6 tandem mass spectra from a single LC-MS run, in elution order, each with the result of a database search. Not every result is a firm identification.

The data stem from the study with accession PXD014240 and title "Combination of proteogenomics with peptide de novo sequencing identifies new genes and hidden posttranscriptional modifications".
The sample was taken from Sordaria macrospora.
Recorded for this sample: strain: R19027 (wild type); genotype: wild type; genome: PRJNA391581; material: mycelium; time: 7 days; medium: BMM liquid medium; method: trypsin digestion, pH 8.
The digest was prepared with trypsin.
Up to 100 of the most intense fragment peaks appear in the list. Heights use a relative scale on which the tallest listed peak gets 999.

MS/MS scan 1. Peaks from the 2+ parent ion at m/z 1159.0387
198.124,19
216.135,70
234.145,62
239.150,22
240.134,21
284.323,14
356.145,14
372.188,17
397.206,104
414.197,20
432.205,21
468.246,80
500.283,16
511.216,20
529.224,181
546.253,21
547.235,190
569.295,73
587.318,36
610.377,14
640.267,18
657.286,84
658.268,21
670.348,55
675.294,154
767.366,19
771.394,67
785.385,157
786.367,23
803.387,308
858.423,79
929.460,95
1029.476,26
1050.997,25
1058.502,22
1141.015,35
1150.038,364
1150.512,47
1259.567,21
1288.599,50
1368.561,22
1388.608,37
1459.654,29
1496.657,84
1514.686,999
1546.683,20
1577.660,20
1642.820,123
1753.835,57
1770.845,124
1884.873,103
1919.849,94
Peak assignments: nothing assigned
Match: unassigned
Neutral mass: 2316.063 Da

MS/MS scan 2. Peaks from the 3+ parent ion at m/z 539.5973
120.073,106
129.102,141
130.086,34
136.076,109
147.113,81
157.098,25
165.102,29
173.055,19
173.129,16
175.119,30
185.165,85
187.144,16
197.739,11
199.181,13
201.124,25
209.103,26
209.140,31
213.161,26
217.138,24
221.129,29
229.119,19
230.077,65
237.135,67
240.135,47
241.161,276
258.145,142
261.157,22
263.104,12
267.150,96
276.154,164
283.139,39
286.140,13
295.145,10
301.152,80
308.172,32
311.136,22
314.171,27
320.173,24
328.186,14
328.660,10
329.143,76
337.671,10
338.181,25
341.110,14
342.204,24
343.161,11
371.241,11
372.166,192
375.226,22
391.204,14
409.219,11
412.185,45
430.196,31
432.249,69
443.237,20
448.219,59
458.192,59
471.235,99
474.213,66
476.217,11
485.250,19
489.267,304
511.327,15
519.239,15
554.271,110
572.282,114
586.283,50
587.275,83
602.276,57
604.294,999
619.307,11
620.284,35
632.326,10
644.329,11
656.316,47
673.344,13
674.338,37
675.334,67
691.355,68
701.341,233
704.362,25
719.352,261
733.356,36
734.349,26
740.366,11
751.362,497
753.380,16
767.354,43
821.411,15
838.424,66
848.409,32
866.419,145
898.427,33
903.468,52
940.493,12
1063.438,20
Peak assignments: nothing assigned
Match: no confident match
Neutral mass: 1615.770 Da

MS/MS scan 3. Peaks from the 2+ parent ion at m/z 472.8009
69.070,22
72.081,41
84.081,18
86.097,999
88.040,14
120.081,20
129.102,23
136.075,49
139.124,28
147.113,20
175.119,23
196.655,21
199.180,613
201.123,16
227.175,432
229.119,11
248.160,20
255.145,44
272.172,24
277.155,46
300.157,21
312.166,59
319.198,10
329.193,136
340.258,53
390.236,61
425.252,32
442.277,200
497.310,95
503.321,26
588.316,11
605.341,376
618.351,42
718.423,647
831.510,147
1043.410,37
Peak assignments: nothing assigned
Match: no reliable match
Neutral mass: 943.587 Da

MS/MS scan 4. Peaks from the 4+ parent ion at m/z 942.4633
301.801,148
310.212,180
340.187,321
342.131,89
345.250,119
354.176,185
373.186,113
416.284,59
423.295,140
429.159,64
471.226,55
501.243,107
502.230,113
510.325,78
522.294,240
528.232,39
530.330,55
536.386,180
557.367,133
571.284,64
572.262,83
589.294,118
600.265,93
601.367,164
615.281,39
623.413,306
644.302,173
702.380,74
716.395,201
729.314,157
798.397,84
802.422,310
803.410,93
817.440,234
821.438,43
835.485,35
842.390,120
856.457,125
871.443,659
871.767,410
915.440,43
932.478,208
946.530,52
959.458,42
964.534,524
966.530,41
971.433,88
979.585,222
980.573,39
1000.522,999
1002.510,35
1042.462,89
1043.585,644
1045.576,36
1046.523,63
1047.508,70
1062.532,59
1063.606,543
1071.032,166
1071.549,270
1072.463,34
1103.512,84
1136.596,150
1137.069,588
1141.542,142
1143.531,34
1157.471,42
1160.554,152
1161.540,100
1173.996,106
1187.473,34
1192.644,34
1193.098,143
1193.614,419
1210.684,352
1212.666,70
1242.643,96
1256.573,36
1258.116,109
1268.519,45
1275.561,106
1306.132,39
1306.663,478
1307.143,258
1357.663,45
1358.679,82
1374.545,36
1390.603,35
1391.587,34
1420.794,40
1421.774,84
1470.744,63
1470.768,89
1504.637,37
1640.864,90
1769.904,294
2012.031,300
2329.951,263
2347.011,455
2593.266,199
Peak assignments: nothing assigned
Match: no peptide assigned
Neutral mass: 3765.824 Da
A peptide near this m/z would explain some peaks: EFIQAIGSC(cam)GSYLDGGTNVPFQEAAIPM(ox)LEPTLVK, charge 4, m/z 942.97; its peaks: y(5) 557.367, b(5) 589.294, b(6) 702.380, y(8) 946.530, y(9) 1043.585

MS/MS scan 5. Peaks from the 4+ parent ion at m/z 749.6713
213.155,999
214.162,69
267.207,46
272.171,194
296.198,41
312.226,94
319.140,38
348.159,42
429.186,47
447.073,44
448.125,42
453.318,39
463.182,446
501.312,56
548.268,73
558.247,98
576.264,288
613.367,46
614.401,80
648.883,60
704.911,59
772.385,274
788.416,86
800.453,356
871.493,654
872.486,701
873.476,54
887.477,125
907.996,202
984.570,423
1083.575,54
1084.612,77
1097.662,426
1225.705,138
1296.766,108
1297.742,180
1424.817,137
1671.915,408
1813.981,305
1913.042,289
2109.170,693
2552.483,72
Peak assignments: nothing assigned
Match: no confident match
Neutral mass: 2994.656 Da

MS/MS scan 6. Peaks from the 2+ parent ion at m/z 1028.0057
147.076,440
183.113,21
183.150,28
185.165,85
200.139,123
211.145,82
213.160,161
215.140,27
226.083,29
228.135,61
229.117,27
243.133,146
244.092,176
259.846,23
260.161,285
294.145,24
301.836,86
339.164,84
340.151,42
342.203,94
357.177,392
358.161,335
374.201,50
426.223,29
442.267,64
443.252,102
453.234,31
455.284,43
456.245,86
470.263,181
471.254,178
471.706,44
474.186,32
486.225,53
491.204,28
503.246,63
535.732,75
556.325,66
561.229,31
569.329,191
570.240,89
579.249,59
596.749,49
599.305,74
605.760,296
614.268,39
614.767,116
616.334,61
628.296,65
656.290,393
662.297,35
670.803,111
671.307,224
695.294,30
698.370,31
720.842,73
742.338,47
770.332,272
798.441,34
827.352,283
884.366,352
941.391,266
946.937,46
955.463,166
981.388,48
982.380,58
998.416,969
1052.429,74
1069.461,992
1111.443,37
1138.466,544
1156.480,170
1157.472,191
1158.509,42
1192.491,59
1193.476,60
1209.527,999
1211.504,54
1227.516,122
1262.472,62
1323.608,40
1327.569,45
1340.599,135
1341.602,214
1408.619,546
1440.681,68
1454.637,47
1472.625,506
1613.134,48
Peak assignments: nothing assigned
Match: no confident match
Neutral mass: 2053.997 Da